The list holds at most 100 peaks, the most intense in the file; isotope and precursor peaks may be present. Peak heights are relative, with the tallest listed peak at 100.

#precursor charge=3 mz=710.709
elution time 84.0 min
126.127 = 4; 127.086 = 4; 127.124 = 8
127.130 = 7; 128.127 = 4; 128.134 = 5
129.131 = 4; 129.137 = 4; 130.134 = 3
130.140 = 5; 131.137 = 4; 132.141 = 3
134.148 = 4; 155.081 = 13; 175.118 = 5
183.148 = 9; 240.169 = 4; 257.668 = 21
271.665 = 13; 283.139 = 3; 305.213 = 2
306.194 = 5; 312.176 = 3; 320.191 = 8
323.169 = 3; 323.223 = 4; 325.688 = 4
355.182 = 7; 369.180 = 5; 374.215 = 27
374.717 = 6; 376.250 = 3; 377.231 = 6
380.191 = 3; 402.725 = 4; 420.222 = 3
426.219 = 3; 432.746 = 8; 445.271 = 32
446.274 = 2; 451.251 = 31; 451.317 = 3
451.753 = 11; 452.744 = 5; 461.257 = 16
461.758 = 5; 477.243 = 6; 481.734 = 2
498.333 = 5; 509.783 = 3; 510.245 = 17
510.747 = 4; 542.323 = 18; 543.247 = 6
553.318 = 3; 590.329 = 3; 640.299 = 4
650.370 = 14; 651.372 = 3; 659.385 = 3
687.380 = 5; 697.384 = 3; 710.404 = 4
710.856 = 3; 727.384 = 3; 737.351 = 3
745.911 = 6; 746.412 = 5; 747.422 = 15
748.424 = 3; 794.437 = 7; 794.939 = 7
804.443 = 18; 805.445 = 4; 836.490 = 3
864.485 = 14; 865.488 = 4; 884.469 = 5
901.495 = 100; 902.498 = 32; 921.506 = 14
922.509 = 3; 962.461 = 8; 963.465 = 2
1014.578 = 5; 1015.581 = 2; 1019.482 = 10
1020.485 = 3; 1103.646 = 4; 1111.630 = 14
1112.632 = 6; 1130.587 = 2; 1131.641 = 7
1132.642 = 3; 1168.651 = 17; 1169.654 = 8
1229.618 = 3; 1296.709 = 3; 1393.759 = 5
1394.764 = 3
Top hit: [+304.2071]-AS[+79.9663]PPPQGPLPGPPGALHR (confidence 98%)
Modifications: a TMTpro tag on the N-terminus and phosphorylation on S2 | Elemental formula: C87[13C]7H150N25[15N]2O27P | Calculated monoisotopic mass: 2129.1108 Da | Share of listed intensity explained: 77% | Cleavages seen: 15 of 17
What each peak is: 126.127 (reporter), 127.086 (int. GP-CO), 127.124 (reporter), 127.130 (reporter), 128.127 (reporter), 128.134 (reporter), 129.131 (reporter), 129.137 (reporter), 130.134 (reporter), 130.140 (reporter), 131.137 (reporter), 132.141 (reporter), 134.148 (reporter), 155.081 (int. GP), 175.118 (y1), 283.139 (int. PQG), 305.213 (cleaved tag), 312.176 (y2), 323.169 (int. PPQ), 325.688 (y6²⁺), 374.215 (y7²⁺), 374.717 (y7²⁺ isotope), 376.250 (b1), 380.191 (int. PPQG), 402.725 (y8²⁺), 420.222 (int. PPPQ), 445.271 (b2-H3PO4), 446.274 (b2-H3PO4 isotope), 451.251 (y9²⁺), 451.753 (y9²⁺ isotope), 477.243 (int. PPPQG), 542.323 (b3-H3PO4), 543.247 (b2), 553.318 (y5), 590.329 (int. PPQGPL), 640.299 (b3), 650.370 (y6), 651.372 (y6 isotope), 697.384 (y14²⁺), 737.351 (b4), 745.911 (y15²⁺), 746.412 (y15²⁺ isotope), 747.422 (y7), 748.424 (y7 isotope), 794.437 (y16²⁺), 794.939 (y16²⁺ isotope), 804.443 (y8), 805.445 (y8 isotope), 864.485 (b6-H3PO4), 865.488 (b6-H3PO4 isotope), 884.469 (y9-NH3), 901.495 (y9), 902.498 (y9 isotope), 921.506 (b7-H3PO4), 922.509 (b7-H3PO4 isotope), 962.461 (b6), 963.465 (b6 isotope), 1014.578 (y10), 1015.581 (y10 isotope), 1019.482 (b7), 1020.485 (b7 isotope), 1111.630 (y11), 1112.632 (y11 isotope), 1131.641 (b9-H3PO4), 1132.642 (b9-H3PO4 isotope), 1168.651 (y12), 1169.654 (y12 isotope), 1229.618 (b9), 1296.709 (y13), 1393.759 (y14), 1394.764 (y14 isotope)

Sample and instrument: Experimental condition: fraction: 1. The proteins were cleaved with trypsin. Fragmentation mode: HCD.